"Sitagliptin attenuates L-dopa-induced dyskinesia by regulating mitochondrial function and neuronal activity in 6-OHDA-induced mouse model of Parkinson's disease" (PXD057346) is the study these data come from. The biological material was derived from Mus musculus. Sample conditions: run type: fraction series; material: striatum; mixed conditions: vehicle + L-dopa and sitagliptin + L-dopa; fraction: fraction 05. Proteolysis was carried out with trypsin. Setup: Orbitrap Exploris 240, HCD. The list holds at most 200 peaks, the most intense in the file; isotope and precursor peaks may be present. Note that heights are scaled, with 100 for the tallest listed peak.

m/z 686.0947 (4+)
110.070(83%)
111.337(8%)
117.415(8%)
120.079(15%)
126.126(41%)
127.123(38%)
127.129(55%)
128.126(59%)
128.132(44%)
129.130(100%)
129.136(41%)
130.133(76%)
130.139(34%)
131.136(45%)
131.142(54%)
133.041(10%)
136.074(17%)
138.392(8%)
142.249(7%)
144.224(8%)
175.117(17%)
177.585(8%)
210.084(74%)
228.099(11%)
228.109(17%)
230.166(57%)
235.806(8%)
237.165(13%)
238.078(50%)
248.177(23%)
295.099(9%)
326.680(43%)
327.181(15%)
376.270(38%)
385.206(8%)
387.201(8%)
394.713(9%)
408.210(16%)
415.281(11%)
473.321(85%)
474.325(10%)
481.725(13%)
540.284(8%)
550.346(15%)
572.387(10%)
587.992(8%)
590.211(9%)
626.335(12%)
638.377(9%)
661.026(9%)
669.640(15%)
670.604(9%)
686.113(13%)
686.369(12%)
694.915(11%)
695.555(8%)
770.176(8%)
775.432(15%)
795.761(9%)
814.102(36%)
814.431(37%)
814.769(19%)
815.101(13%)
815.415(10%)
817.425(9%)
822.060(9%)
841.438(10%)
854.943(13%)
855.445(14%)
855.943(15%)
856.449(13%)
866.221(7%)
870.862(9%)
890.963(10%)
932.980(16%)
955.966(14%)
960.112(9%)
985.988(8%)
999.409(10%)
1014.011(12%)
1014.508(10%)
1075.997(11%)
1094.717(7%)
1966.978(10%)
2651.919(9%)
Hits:
1. [+229.1629]-HGK[+100.0160]YM[+15.9949]AC[+57.0215]C[+57.0215]LLYRGDVVPK[+229.1629], probability 85%
2. other, probability 15%
Modified residues: a TMT 6/10/11-plex tag on the N-terminus, succinylation on K3, oxidation on M5, carbamidomethylation on C7, carbamidomethylation on C8 and a TMT 6/10/11-plex tag on K18 | Chemical formula: C115[13C]8H195N29[15N]2O33S3 | Calculated mass: 2740.3905 Da | Bonds covered: 9 of 17 | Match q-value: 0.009
Identified fragments:
- 110.070: imm. H
- 126.126: tag reporter
- 127.123: tag reporter
- 127.129: tag reporter
- 128.126: tag reporter
- 128.132: tag reporter
- 129.130: tag reporter
- 129.136: tag reporter
- 130.133: tag reporter
- 130.139: tag reporter
- 131.136: tag reporter
- 131.142: tag reporter
- 133.041: imm. C(cam)
- 136.074: imm. Y
- 230.166: whole tag
- 237.165: y2^2
- 326.680: b3^2
- 327.181: b3^2 isotope
- 376.270: y1
- 387.201: internal C[+57.0215]LL
- 408.210: b4^2
- 473.321: y2
- 474.325: y2 isotope
- 481.725: b5^2
- 572.387: y3
- 638.377: y9^2
- 694.915: y10^2
- 815.415: b4
- 854.943: y12^2
- 855.445: y12^2 isotope
- 855.943: y12^2 2nd isotope
- 856.449: y12^2 3rd isotope